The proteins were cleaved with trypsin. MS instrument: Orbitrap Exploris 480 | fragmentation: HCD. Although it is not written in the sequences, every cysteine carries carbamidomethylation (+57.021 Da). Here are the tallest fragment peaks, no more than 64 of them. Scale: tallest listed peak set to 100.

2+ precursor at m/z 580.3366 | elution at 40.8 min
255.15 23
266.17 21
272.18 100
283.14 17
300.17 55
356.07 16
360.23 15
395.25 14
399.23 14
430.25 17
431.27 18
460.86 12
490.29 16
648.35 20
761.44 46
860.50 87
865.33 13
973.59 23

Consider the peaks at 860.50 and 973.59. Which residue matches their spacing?
The match is leucine or isoleucine (L/I): gap 113.09, residue mass 113.08.

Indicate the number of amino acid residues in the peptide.
The peptide is 9 residues long.

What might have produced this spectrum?
  WLVLFAWPK - 99%

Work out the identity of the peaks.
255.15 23 unknown
266.17 21 unknown
272.18 100 a2
283.14 17 unknown
300.17 55 b2
356.07 16 unknown
360.23 15 int. VLF
395.25 14 unknown
399.23 14 unknown
430.25 17 y3
431.27 18 int. VLFA
460.86 12 unknown
490.29 16 unknown
648.35 20 y5
761.44 46 y6
860.50 87 y7
865.33 13 unknown
973.59 23 y8

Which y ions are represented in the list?
y3, y5, y6, y7 and y8.

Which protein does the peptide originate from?
Alkyl hydroperoxide reductase C (BHS09_07730, A0AAE6FX35), residues 37 to 45.

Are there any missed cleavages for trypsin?
No missed sites.